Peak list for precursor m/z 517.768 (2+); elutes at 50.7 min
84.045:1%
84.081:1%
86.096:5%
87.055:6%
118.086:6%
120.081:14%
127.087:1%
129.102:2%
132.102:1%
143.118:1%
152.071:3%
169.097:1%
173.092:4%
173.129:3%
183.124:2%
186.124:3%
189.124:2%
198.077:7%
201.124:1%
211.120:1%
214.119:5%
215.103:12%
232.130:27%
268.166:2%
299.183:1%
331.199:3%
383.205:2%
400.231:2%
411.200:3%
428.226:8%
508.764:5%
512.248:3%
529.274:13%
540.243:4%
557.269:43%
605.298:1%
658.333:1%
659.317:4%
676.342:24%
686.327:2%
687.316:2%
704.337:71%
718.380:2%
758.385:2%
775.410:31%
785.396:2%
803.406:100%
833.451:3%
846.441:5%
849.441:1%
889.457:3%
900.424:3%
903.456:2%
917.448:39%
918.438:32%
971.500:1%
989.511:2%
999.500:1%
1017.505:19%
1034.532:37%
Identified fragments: 84.05 = immonium E-H2O; 87.06 = immonium N; 118.09 = y1; 120.08 = immonium F; 211.12 = b2-NH3; 214.12 = y2-H2O; 215.10 = y2-NH3; 232.13 = y2; 299.18 = b3; 331.20 = y3; 400.23 = a4; 411.20 = b4-NH3; 428.23 = b4; 508.76 = parent-H2O^2; 529.27 = a5; 540.24 = b5-NH3; 557.27 = b5; 676.34 = a6; 686.33 = b6-H2O; 687.32 = b6-NH3; 704.34 = b6; 775.41 = a7; 785.40 = b7-H2O; 803.41 = b7; 889.46 = a8; 900.42 = b8-NH3; 917.45 = b8; 1034.53 = parent
Proposed peptide: RAAEEFVNV
ID confidence: 99%
Mods: none; Elemental formula: C45H71N13O15; Calculated mass: 1033.5193 Da; Bond coverage: 6 of 8; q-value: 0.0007; Species: Homo sapiens; Observed mass: 1033.521 Da; Order taken from the database: R1-A3

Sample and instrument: Species of origin: Homo sapiens. Recorded for this sample: run type: fraction series; strain: SK-N-MC expressing HLA-A*02:01; material: cells; health: Ewing sarcoma; treatment: untreated; extract: HLA class I peptides (bb7.2 immunoprecipitation); fraction: 8. There was no protease digestion in this experiment. MS instrument: Orbitrap Fusion.